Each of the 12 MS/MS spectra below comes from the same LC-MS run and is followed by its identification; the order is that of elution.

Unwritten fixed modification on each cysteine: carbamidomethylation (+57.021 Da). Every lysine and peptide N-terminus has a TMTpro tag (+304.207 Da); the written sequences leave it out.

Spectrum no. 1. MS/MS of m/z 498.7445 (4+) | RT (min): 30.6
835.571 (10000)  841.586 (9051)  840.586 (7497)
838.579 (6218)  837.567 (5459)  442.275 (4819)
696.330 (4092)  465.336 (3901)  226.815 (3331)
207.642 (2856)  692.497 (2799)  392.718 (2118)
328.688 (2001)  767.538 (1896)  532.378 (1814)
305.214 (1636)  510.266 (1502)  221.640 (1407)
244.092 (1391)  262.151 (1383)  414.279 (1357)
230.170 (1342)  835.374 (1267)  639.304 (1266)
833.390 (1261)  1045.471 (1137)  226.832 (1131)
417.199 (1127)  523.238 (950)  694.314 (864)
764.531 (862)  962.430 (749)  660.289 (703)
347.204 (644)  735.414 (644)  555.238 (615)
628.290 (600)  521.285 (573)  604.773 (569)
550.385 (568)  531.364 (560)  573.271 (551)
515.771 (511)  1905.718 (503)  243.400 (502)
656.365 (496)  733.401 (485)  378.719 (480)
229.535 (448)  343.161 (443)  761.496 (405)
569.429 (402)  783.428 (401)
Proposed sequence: HVDQVM(ox)EHGEYATR
ID confidence: confident
Could also be: nothing close
Elemental formula: C78[13C]7H131N23[15N]2O28S; Mass error: -0.1 ppm; Stretches of unproven order: V2-D3, A12-R14
Peaks accounted for: b1++ 221.640, whole tag 305.214, b3++ 328.688, int. VDQ 343.161, y3 347.204, b4++ 392.718, a1 414.279, y7++ 417.199, b1 442.275, y4 510.266, b6++ 515.771, y9-CH4SO++ 523.238, y9++ 555.238, y10++ 604.773, y5 639.304, b3 656.365, y11-NH3++ 660.289, y6 696.330, y7 833.390, y8 962.430, y9-CH4SO 1045.471

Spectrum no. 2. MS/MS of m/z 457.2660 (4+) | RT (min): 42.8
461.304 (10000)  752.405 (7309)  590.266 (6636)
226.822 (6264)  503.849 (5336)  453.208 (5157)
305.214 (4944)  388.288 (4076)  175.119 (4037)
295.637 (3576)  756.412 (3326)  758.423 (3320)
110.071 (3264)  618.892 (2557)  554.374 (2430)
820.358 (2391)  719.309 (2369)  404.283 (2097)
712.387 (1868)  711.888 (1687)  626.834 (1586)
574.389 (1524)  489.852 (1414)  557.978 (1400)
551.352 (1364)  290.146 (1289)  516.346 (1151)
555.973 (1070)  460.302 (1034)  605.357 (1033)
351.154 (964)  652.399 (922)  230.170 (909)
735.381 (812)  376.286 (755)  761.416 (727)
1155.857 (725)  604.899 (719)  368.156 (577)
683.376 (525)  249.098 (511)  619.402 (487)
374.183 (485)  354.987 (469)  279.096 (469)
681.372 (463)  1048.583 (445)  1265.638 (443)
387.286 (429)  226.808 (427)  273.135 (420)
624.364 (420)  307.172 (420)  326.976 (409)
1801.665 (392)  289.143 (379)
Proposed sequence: VGLKTEHYDR
ID confidence: confident
Could also be: nothing close
Elemental formula: C69[13C]14H134N18[15N]4O23; Mass error: +0.3 ppm; Stretches of unproven order: none
Peaks accounted for: imm(H) 110.071, y1 175.119, int. YD 279.096, y2 290.146, y4++ 295.637, whole tag 305.214, y5-H2O++ 351.154, int. TEH 368.156, a1 376.286, b1 404.283, y3 453.208, b2 461.304, b4++ 503.849, b5++ 554.374, b3 574.389, y4 590.266, b6++ 618.892, y7++ 626.834, y8++ 683.376, y9++ 711.888, y9++ isotope 712.387, y5 719.309, y6 820.358

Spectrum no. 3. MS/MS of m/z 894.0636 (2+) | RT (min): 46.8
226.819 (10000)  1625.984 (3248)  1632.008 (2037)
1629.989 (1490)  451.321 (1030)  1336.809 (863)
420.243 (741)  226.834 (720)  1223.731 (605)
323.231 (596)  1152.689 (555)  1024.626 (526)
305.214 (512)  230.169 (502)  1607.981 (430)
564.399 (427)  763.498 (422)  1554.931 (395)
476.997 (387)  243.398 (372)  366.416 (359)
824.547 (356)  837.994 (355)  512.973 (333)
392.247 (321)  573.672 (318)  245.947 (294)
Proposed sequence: SKAEQALK
ID confidence: confident
Could also be: nothing close
Elemental formula: C61[13C]21H142N14[15N]6O22; Mass error: -0.4 ppm; Stretches of unproven order: A3-E4
Peaks accounted for: whole tag 305.214, b1 392.247, y1 451.321, y2 564.399, y4 763.498, b2 824.547, b4 1024.626, b5 1152.689, b6 1223.731, b7 1336.809

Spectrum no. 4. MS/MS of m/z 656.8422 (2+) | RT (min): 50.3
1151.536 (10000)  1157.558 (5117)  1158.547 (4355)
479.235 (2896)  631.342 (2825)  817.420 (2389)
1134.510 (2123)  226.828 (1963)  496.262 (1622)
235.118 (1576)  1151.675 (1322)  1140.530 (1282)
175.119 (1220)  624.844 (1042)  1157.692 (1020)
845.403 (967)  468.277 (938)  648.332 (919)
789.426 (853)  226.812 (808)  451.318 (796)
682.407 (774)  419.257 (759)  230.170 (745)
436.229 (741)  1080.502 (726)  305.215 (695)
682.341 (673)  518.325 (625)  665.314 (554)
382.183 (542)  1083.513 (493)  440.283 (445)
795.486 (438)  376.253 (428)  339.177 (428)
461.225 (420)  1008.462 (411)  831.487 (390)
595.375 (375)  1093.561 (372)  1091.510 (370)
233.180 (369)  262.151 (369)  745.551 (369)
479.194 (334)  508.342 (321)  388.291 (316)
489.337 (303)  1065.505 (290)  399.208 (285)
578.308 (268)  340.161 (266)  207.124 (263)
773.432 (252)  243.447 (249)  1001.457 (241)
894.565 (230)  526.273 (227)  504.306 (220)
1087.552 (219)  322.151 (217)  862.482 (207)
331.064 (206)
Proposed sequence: YYWPHSR
ID confidence: confident
Could also be: nothing close
Elemental formula: C57[13C]7H86N14[15N]2O14; Mass error: +1.0 ppm; Stretches of unproven order: none
Peaks accounted for: y1 175.119, y2 262.151, whole tag 305.215, int. PHS 322.151, y3-NH3 382.183, y3 399.208, a1 440.283, b1 468.277, y4-NH3 479.235, y4 496.262, b5++ 526.273, b2 631.342, prec-NH3++ 648.332, y5-NH3 665.314, y5 682.341, a3 789.426, b3 817.420, y6 845.403

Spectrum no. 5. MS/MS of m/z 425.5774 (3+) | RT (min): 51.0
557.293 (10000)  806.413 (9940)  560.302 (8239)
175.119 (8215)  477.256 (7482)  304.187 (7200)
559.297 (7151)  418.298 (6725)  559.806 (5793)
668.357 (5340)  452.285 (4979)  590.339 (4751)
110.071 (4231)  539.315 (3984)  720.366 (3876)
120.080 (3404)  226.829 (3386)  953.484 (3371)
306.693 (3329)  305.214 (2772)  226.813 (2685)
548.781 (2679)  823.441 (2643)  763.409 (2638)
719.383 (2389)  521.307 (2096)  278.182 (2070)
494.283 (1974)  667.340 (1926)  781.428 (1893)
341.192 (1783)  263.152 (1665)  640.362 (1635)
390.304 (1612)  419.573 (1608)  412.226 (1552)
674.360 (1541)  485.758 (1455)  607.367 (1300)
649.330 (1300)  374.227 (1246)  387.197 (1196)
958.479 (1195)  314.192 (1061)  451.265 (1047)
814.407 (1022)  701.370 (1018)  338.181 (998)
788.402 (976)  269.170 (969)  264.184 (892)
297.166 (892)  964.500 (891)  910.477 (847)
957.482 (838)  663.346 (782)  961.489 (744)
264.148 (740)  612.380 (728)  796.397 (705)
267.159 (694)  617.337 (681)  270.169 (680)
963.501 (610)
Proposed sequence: FSEIYRR
ID confidence: confident
Could also be: nothing close
Elemental formula: C52[13C]7H92N14[15N]2O15; Mass error: +0.0 ppm; Stretches of unproven order: Y5-R6
Peaks accounted for: imm(F) 120.080, y1 175.119, y4++ 304.187, whole tag 305.214, y2-NH3 314.192, y6++ 412.226, prec-H2O+++ 419.573, b1 452.285, y3-NH3 477.256, y3 494.283, b2-H2O 521.307, b2 539.315, y4-NH3 590.339, y4 607.367, a3 640.362, b3 668.357, y5-NH3 719.383, y6-NH3 806.413, y6 823.441

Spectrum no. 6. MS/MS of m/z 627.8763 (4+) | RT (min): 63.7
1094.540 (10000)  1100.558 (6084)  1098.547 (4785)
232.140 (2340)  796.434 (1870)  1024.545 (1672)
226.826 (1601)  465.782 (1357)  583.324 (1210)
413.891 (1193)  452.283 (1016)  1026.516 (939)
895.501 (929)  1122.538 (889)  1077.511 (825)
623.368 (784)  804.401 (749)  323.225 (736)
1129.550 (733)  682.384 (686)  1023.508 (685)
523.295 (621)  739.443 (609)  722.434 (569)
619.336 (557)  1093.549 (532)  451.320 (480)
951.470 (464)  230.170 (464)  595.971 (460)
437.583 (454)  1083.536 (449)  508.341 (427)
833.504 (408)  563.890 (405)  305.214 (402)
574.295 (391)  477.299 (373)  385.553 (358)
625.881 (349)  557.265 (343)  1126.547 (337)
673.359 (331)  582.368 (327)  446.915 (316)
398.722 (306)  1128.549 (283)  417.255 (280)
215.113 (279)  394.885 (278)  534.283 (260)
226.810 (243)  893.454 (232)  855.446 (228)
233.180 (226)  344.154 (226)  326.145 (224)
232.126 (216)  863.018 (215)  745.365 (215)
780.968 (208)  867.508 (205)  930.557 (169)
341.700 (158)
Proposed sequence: DKTPLSLNTPPGEVK
ID confidence: probable
Could also be: nothing close
Elemental formula: C94[13C]21H193N21[15N]6O33; Mass error: -0.8 ppm; Stretches of unproven order: D1-T3, P4-L5, L7-N8, P11-V14
Peaks accounted for: whole tag 305.214, y5++ 417.255, y1 451.320, y6++ 465.782, b3++ 477.299, b5++ 582.368, prec-H2O++++ 623.368, b6++ 625.881, b8++ 739.443, b9-H2O++ 780.968, y5 833.504, y6 930.557

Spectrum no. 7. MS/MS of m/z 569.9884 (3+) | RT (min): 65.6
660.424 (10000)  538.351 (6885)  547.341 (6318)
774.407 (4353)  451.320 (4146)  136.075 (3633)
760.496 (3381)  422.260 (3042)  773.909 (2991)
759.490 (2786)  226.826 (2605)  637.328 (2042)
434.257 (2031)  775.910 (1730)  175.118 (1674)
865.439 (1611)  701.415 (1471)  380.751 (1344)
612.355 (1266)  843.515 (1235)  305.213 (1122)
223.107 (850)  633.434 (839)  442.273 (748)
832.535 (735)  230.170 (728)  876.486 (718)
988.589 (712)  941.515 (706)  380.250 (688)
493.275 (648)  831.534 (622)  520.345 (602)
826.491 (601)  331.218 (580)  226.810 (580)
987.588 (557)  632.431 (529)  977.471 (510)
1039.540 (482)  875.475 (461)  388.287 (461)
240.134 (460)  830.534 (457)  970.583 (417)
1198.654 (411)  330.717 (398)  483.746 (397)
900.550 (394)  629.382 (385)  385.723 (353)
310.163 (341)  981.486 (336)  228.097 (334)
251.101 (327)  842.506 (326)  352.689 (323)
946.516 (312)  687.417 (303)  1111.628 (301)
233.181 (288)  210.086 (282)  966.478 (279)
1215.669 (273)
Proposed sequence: GMSGLDTLNALRR
ID confidence: confident
Could also be: nothing close
Elemental formula: C65[13C]7H127N21[15N]2O22S; Mass error: +0.7 ppm; Stretches of unproven order: G1-M2, S3-G4, L5-D6, N9-L11
Peaks accounted for: y1 175.118, whole tag 305.213, y2 331.218, y7++ 422.260, b2 493.275, y5-NH3 612.355, y5 629.382, b4 637.328, y7-NH3 826.491, y7 843.515, b6 865.439, y8-NH3 941.515, b7 966.478, y10-NH3 1111.628, y11-NH3 1198.654, y11 1215.669
Probable co-eluting peptide: ELIVASSYSK (3+, m/z 569.01): y1 451.320, y2 538.351, b2 547.341, b3 660.424, y3 701.415, b4 759.490, b5 830.534, y5 875.475, y6 946.516

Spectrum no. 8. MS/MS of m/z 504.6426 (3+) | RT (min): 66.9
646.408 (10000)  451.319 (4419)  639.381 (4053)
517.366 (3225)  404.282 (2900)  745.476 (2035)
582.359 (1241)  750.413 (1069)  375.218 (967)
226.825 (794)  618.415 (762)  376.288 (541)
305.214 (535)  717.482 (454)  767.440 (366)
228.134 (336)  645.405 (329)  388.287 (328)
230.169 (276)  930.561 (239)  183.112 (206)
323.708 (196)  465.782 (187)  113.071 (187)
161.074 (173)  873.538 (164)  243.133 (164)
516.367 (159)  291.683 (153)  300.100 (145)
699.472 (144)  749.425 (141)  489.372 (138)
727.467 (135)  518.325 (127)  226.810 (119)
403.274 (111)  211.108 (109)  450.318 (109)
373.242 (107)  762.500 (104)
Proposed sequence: VLEVQGMK
ID confidence: confident
Could also be: nothing close
Elemental formula: C55[13C]14H120N12[15N]4O18S; Mass error: +1.4 ppm; Stretches of unproven order: none
Peaks accounted for: int. VQ 228.134, int. LE 243.133, y2++ 291.683, whole tag 305.214, a1 376.288, b1 404.282, y1 451.319, a2 489.372, b2 517.366, y2 582.359, a3 618.415, y3 639.381, b3 646.408, a4 717.482, b4-H2O 727.467, b4 745.476, y4-H2O 749.425, y4-NH3 750.413, y4 767.440, b5 873.538, b6 930.561

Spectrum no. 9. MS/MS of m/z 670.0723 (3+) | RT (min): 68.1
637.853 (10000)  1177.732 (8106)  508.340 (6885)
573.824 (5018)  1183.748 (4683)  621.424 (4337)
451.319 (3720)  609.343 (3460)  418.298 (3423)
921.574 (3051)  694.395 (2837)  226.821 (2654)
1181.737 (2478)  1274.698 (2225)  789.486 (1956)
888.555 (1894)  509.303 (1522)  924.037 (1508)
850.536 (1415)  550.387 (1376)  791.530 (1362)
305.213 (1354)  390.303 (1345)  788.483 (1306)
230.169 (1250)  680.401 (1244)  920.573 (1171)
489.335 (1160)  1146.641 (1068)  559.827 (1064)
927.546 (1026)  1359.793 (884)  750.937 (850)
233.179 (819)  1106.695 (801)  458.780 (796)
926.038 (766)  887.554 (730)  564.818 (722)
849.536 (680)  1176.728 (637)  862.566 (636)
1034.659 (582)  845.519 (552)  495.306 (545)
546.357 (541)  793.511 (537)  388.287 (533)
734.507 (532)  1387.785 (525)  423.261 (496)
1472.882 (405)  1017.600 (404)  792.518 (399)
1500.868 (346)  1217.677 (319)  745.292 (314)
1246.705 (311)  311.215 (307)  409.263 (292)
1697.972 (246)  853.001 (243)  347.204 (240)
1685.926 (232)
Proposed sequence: RAIAEATEAGLLGK
ID confidence: confident
Could also be: nothing close
Elemental formula: C76[13C]14H156N20[15N]4O26; Mass error: -1.1 ppm; Stretches of unproven order: R1-E5
Peaks accounted for: whole tag 305.213, y3++ 311.215, b5++ 423.261, y1 451.319, b6++ 458.780, y2 508.340, b7++ 509.303, b8-H2O++ 564.818, b8++ 573.824, b9++ 609.343, y3 621.424, b10++ 637.853, b11++ 694.395, y4 734.507, b12++ 750.937, y5 791.530, b5 845.519, y6 862.566, b7 1017.600, b8 1146.641, b9 1217.677, a10 1246.705, b10 1274.698, a11 1359.793, b11 1387.785, a12 1472.882, b12 1500.868
Probable co-eluting peptide: IAGLEVK (2+, m/z 669.44): b2 489.335, b3 546.357, y2 550.387, b5 788.483, y4 792.518, y5 849.536, b6 887.554, y6 920.573

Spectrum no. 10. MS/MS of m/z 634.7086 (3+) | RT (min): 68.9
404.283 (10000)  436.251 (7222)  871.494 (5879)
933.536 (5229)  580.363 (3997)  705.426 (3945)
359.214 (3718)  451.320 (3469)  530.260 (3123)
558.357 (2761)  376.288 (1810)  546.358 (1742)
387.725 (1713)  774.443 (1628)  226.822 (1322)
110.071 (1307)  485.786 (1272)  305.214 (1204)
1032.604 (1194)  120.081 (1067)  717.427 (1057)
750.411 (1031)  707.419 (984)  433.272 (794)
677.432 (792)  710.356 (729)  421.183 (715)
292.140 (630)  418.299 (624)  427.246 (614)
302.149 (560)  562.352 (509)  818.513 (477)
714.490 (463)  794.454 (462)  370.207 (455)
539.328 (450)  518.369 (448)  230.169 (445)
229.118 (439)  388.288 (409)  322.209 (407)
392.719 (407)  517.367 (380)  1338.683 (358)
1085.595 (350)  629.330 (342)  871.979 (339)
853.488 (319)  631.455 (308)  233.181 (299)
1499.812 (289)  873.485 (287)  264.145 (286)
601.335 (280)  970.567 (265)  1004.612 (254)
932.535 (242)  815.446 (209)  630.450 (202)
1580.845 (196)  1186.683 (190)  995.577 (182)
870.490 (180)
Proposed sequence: QLPPPASLSPAPLPGR
ID confidence: probable
Could also be: nothing close
Elemental formula: C81[13C]7H145N21[15N]2O23; Mass error: -1.0 ppm; Stretches of unproven order: P3-S7, P10-A11, P12-R16
Peaks accounted for: whole tag 305.214, b1 433.272, a2 518.369, y5 539.328, b2 546.358, y7 707.419, y8 794.454, b7 995.577

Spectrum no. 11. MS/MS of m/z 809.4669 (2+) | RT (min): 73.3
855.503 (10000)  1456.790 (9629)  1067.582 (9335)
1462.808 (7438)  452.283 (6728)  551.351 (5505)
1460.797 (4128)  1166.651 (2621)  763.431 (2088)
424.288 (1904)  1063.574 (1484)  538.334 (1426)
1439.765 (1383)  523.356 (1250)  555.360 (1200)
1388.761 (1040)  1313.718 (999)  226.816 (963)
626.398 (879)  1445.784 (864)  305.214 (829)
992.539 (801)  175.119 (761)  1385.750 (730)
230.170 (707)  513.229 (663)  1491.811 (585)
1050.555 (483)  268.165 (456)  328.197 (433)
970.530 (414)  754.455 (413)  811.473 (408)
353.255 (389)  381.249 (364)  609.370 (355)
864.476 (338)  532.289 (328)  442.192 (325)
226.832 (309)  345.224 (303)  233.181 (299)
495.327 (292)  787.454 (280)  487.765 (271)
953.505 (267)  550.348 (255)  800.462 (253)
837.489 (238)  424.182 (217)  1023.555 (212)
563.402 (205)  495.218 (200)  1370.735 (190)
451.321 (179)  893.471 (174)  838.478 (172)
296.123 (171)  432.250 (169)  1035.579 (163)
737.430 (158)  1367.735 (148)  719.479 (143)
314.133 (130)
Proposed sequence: FVPDTQAPLGIR
ID confidence: confident
Could also be: nothing close
Elemental formula: C68[13C]7H121N17[15N]2O20; Mass error: -1.1 ppm; Stretches of unproven order: P8-L9, G10-I11
Peaks accounted for: y1 175.119, int. PLG 268.165, int. PDT-H2O 296.123, whole tag 305.214, int. PDT 314.133, y3-NH3 328.197, y3 345.224, int. PLGI 381.249, a1 424.288, int. PDTQ 442.192, b1 452.283, int. PDTQA 513.229, a2 523.356, y5-NH3 538.334, b2 551.351, y5 555.360, y6-NH3 609.370, y6 626.398, y7-NH3 737.430, y7 754.455, b4 763.431, prec-H2O++ 800.462, y8-H2O 837.489, y8-NH3 838.478, y8 855.503, b5 864.476, y9-NH3 953.505, y9 970.530, b6 992.539, a7 1035.579, y10-NH3 1050.555, b7 1063.574, y10 1067.582, y11 1166.651

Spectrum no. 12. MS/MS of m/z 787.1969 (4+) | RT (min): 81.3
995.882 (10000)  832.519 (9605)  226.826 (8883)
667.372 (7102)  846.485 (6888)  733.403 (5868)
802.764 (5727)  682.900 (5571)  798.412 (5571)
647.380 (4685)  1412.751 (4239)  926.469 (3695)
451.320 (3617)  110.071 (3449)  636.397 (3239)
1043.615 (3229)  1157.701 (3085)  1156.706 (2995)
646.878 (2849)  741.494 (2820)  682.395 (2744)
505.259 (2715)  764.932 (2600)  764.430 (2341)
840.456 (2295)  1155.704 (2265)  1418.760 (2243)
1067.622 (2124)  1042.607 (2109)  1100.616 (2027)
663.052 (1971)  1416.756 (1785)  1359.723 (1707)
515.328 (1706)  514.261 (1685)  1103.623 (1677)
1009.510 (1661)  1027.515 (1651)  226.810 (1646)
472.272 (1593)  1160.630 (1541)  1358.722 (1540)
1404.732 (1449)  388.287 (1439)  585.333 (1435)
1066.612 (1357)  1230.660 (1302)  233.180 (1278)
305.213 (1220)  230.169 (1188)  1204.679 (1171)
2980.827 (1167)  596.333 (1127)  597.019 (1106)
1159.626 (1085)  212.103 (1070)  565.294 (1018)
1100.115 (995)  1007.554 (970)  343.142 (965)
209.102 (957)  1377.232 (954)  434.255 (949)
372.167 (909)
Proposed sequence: TKESDKWGAASSEDLLAVIGR
ID confidence: probable
Could also be: nothing close
Elemental formula: C120[13C]21H232N30[15N]6O43; Mass error: -0.5 ppm; Stretches of unproven order: T1-D5, K6-W7, G8-A9, S11-D14, A17-R21
Peaks accounted for: whole tag 305.213, y5 515.328, b5++ 585.333, b10+++ 663.052, y7 741.494, y11 1159.626, y11 isotope 1160.630, y12 1230.660, y14 1358.722, y14 isotope 1359.723
Probable co-eluting peptide: ELADIPVLHAYPVGQK (3+, m/z 786.79): y1 451.320, y3 636.397, b4 733.403, y5 832.519, b5 846.485, b7 1042.607, y7 1066.612

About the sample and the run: The sample was digested using trypsin. The experiment used Orbitrap Fusion Lumos as its mass spectrometer.